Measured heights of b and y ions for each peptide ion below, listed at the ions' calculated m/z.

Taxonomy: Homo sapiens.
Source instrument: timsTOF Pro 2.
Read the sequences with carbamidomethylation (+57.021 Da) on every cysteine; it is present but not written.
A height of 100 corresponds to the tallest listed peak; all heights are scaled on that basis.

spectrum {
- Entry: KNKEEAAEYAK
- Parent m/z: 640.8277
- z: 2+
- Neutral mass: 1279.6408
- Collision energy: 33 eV
# ProductMz|Relative intensity (%)|annotation
218.150|48|y2
371.240|20|b3
381.213|26|y3
500.283|44|b4
510.256|84|y4
581.293|69|y5
629.325|11|b5
652.330|84|y6
700.362|40|b6
771.400|100|b7
781.373|21|y7
900.442|33|b8
910.415|49|y8
1038.510|25|y9
1063.505|21|b9
1134.543|38|b10
1152.553|65|y10
}

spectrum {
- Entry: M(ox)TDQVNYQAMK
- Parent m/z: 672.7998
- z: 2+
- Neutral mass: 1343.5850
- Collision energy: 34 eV
# ProductMz|Relative intensity (%)|annotation
249.090|21|b2
278.153|100|y2
349.190|62|y3
364.117|32|b3
477.249|78|y4
492.176|48|b4
591.244|11|b5
640.312|54|y5
754.355|63|y6
853.424|10|y7
981.482|28|y8
996.409|22|b8
1096.509|23|y9
}

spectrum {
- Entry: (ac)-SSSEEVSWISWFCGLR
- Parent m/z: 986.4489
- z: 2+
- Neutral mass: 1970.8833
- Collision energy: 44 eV
# ProductMz|Relative intensity (%)|annotation
433.157|70|b4
505.255|29|y4
562.199|56|b5
652.324|78|y5
661.268|100|b6
748.300|34|b7
838.403|36|y6
925.435|16|y7
1038.519|55|y8
1224.598|37|y9
1311.630|30|y10
}

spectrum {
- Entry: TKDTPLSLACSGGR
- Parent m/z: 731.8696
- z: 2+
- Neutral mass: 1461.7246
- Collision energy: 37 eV
# ProductMz|Relative intensity (%)|annotation
345.177|73|b3
376.194|10|y4
446.225|9|b4
536.225|32|y5
607.262|11|y6
656.361|9|b6
720.346|31|y7
807.378|9|y8
856.477|22|b8
920.462|49|y9
1017.515|100|y10
1118.562|53|y11
1174.577|19|b11
1233.589|53|y12
}

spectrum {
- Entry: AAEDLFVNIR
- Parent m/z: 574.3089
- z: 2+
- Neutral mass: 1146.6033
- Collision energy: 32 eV
# ProductMz|Relative intensity (%)|annotation
387.151|33|b4
402.246|25|y3
501.314|77|y4
648.383|100|y5
761.467|40|y6
860.415|17|b8
876.494|57|y7
1005.536|30|y8
1076.573|6|y9
}

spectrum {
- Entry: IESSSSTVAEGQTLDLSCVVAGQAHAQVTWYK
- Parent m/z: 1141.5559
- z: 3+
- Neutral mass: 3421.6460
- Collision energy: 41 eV
# ProductMz|Relative intensity (%)|annotation
552.285|100|y9++
591.262|62|b6
692.310|20|b7
791.378|98|b8
1016.999|97|y18++
1124.065|51|y20++
1176.538|74|b12
1216.605|35|y22++
1281.126|15|y23++
1316.645|38|y24++
1416.703|42|y26++
}

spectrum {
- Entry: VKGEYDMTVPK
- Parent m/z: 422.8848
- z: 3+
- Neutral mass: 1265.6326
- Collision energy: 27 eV
# ProductMz|Relative intensity (%)|annotation
244.166|26|y2
343.234|97|y3
444.282|69|y4
575.322|17|y5
577.298|100|b5
584.289|38|y10++
690.349|45|y6
692.325|36|b6
}

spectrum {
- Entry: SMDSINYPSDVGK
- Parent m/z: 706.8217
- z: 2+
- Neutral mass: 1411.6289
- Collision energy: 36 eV
# ProductMz|Relative intensity (%)|annotation
334.107|45|b3
421.139|52|b4
505.262|97|y5
602.314|85|y6
648.266|100|b6
765.378|57|y7
879.421|16|y8
908.382|16|b8
992.505|78|y9
1079.537|91|y10
1194.564|52|y11
1266.531|41|b12
}

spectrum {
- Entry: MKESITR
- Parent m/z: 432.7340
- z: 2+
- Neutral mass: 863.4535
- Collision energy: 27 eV
# ProductMz|Relative intensity (%)|annotation
260.143|8|b2
276.167|14|y2
389.185|9|b3
389.251|9|y3
476.283|49|y4
589.301|14|b5
605.325|100|y5
733.420|12|y6
}

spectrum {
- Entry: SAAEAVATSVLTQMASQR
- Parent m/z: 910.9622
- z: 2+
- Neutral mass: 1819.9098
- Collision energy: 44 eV
# ProductMz|Relative intensity (%)|annotation
303.178|18|y2
359.156|60|b4
390.210|18|y3
430.193|100|b5
461.247|24|y4
529.262|42|b6
592.287|26|y5
600.299|41|b7
701.346|19|b8
720.346|39|y6
788.378|20|b9
821.393|23|y7
887.447|10|b10
934.477|37|y8
1033.546|6|y9
1101.579|17|b12
1120.578|10|y10
1221.626|24|y11
1292.663|18|y12
1360.678|4|b14
1391.731|13|y13
1462.768|11|y14
1591.811|5|y15
1662.848|10|y16
}

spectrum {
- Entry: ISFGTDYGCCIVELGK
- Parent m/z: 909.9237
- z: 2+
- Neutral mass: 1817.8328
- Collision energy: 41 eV
# ProductMz|Relative intensity (%)|annotation
317.218|34|y3
348.192|6|b3
405.213|13|b4
446.261|100|y4
506.261|24|b5
545.329|21|y5
621.288|12|b6
658.413|5|y6
818.444|26|y7
841.373|25|b8
978.475|5|y8
1001.403|12|b9
1035.496|10|y9
1161.434|16|b10
1198.559|27|y10
1274.518|15|b11
1313.586|54|y11
1373.586|30|b12
1414.634|6|y12
1471.656|6|y13
1502.629|12|b13
1672.735|6|b15
}

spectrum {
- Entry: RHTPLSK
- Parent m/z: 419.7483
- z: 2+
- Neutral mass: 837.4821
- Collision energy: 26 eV
# ProductMz|Relative intensity (%)|annotation
234.145|59|y2
347.229|36|y3
395.215|70|b3
444.282|100|y4
605.352|21|b5
692.384|15|b6
}